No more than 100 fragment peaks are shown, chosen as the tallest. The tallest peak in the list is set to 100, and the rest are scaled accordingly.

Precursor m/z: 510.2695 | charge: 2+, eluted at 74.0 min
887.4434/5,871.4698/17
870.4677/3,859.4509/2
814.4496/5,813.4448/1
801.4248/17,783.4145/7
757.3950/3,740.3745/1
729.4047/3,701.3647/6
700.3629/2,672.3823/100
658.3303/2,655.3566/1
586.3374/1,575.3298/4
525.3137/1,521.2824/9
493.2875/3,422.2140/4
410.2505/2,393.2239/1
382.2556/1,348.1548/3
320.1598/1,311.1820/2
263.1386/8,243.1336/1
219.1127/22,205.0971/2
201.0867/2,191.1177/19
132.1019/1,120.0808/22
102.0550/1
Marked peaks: 263.14 (y2 +PF), 575.33 (y5 +GRV), 672.38 (y6 +P), 801.42 (y7 +E), 219.11 (b2 +FA), 348.15 (b3 +E), 658.33 (b6 +PGR), 757.40 (b7 +V), 655.36 (y6-NH3), 783.41 (y7-H2O), 740.37 (b7-NH3), 191.12 (a2), 320.16 (a3), 729.40 (a7), 201.09 (AE internal), 311.18 (PGR internal), 410.25 (PGRV internal), 102.06 (imm. E), 120.08 (imm. F)
ID: FAEPGRVPF
Confidence in the match: 99%
Alternatives: none in contention
Molecular formula: C49H70N12O12 | Calculated monoisotopic mass: 1018.5236 Da | Mass error: +0.8 ppm | Share of listed intensity explained: 77% | Bond coverage: 5 of 8 | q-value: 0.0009 | Residues the ladder does not order: F1-A2, G5-R6, P8-F9

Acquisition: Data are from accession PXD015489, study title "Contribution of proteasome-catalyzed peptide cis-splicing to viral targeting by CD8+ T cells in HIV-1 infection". Sample: Homo sapiens. The peptides were analyzed without enzymatic digestion. Spectra were acquired on Orbitrap Fusion Lumos.